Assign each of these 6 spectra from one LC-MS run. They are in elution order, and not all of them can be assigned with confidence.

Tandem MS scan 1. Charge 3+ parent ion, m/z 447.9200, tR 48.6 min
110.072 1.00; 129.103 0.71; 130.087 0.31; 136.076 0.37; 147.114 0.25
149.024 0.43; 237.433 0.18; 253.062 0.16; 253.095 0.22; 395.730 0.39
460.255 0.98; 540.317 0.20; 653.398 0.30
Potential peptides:
  [Acetyl]-LREVLHELYK [possible]
Assigned peaks:
110.072  immonium H
129.103  y1-H2O+
130.087  y1-NH3+
136.076  immonium Y
147.114  y1+
395.730  b6++
460.255  b7++
540.317  b4+
653.398  b5+

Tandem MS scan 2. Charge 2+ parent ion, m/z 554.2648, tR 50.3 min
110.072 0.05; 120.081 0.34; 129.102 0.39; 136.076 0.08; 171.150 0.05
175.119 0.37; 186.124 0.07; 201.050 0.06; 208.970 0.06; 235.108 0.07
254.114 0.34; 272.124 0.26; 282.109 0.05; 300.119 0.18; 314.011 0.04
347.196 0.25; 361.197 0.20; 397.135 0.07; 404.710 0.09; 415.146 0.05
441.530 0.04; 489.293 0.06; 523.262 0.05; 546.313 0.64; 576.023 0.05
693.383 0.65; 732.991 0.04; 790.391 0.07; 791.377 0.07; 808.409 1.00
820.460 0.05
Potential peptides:
  [Formyl]-DGVDFGKWR [probable]
Assigned peaks:
120.081  immonium F
175.119  y1+
186.124  int(GK)
201.050  b2+
272.124  a3+
282.109  b3-H2O+
300.119  b3+
347.196  y5++
361.197  y2+
397.135  b4-H2O+
404.710  y6++
415.146  b4+
489.293  y3+
546.313  y4+
693.383  y5+
791.377  y6-NH3+
808.409  y6+

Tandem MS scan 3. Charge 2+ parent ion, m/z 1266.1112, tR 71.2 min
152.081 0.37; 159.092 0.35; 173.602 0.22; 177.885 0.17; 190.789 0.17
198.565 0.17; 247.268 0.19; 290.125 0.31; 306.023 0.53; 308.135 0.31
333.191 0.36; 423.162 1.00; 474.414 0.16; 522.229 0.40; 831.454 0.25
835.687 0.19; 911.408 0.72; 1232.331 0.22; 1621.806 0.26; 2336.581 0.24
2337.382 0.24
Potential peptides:
  [Acetyl]-HQDVFNQPTLNSFMGLGQAAWK [possible]
Assigned peaks:
152.081  a1+
159.092  immonium W
290.125  b2-H2O+
308.135  b2+
333.191  y2+
423.162  b3+
522.229  b4+
911.408  b7+

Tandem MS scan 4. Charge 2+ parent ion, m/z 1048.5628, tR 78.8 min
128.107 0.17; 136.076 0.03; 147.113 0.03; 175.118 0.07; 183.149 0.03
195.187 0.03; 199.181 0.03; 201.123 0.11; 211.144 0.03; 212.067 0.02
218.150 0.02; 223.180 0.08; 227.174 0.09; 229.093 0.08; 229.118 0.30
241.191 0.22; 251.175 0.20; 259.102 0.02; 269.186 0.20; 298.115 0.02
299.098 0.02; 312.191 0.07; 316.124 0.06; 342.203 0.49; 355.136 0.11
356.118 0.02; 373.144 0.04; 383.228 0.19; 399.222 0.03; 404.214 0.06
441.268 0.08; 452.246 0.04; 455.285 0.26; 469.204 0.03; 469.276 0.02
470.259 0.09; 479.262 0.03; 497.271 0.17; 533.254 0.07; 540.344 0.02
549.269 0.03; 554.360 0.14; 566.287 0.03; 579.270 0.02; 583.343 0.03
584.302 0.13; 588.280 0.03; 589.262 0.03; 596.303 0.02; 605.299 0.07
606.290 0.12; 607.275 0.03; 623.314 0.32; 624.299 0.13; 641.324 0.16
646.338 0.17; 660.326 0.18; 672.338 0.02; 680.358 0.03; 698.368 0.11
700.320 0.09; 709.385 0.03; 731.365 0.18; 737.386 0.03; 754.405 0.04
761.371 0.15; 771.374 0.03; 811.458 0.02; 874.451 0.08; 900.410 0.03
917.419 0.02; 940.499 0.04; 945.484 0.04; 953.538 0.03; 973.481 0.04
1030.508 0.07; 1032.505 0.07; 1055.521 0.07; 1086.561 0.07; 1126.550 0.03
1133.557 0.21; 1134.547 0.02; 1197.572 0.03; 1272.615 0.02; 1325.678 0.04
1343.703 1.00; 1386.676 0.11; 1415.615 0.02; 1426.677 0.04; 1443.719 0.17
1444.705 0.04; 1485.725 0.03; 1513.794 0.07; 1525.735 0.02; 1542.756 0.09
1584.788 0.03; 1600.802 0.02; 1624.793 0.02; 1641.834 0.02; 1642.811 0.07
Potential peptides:
  DILIVVGNEIIE[Carbamidomethyl]APMAWR [likely]
Assigned peaks:
175.118  y1+
201.123  a2+
229.118  b2+
342.203  b3+
455.285  b4+
470.259  int(NEII)
554.360  b5+
660.326  y5+
731.365  y6+
900.410  y7-NH3+
917.419  y7+
953.538  b9+
1030.508  y8+
1126.550  y9-NH3+
1272.615  y10+
1386.676  y11+
1426.677  y12-NH3+
1443.719  y12+
1525.735  y13-NH3+
1542.756  y13+
1624.793  y14-NH3+
1641.834  y14+

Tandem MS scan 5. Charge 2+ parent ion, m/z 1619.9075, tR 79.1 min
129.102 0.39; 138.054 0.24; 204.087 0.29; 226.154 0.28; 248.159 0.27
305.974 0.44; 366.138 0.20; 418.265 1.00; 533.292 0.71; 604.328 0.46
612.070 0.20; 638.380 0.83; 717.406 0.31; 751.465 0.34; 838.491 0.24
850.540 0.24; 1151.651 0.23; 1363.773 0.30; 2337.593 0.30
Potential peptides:
  LLTADPKVEAILVNIFGGIVNC[Carbamidomethyl]AIIAN[Deamidated]GITK [possible]
Assigned peaks:
129.102  y1-H2O+
226.154  int(PK)
248.159  y2+
418.265  y4+
533.292  y5+
604.328  y6+
638.380  int(PKVEAI)
717.406  y7+
838.491  b8+
1151.651  b11+

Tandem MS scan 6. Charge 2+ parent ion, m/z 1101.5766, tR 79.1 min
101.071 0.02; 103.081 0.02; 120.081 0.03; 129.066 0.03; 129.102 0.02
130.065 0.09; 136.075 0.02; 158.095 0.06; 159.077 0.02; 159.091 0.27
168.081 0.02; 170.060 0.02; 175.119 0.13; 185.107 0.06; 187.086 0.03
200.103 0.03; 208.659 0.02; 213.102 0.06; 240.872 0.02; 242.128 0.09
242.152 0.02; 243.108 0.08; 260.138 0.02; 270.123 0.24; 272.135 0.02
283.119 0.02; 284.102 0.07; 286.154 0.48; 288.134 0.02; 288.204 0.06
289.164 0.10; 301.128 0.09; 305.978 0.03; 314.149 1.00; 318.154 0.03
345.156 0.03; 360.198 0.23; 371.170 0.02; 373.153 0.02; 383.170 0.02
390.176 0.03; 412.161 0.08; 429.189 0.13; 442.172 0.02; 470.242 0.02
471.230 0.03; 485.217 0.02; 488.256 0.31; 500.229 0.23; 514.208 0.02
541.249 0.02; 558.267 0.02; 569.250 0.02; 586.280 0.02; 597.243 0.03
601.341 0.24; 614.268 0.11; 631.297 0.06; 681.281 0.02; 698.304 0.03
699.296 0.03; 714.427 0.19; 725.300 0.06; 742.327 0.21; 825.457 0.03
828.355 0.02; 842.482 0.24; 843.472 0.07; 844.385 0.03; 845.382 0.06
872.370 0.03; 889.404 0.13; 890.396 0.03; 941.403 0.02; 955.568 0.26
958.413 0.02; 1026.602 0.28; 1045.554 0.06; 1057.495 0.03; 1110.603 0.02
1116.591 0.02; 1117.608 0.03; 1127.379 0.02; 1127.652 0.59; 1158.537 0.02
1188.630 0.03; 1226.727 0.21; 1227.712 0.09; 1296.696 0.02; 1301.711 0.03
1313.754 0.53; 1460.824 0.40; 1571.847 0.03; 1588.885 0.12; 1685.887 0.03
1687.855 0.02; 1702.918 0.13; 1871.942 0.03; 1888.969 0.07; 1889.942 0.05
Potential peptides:
  [Delta:H(2)C(2)]-TWWNQFSVTALQLLQANR [likely]
Assigned peaks:
101.071  immonium Q
120.081  immonium F
158.095  y1-NH3+
159.091  immonium W
175.119  y1+
200.103  int(QA)
243.108  int(NQ)
272.135  y2-NH3+
286.154  a2+
289.164  y2+
301.128  int(WN)
314.149  b2+
360.198  y3+
390.176  int(NQF)
429.189  int(WNQ)
471.230  y4-NH3+
488.256  y4+
500.229  b3+
586.280  a4+
597.243  b4-NH3+
601.341  y5+
614.268  b4+
714.427  y6+
725.300  b5-NH3+
742.327  b5+
825.457  y7-NH3+
842.482  y7+
872.370  b6-NH3+
889.404  b6+
955.568  y8+
958.413  b7-H2O+
1026.602  y9+
1057.495  b8-H2O+
1127.652  y10+
1158.537  b9-H2O+
1226.727  y11+
1313.754  y12+
1460.824  y13+
1571.847  y14-NH3+
1588.885  y14+
1685.887  y15-NH3+
1702.918  y15+

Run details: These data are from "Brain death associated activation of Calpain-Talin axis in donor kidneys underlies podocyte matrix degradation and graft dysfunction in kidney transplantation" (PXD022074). The sample was taken from Homo sapiens. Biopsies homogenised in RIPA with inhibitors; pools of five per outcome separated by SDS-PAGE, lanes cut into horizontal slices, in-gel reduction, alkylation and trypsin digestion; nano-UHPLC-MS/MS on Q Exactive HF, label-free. Sample conditions: run type: fraction series; material: kidney cortex biopsy, pooled; fraction: gel slice 15. Cleaved with trypsin. The instrument was Q Exactive HF.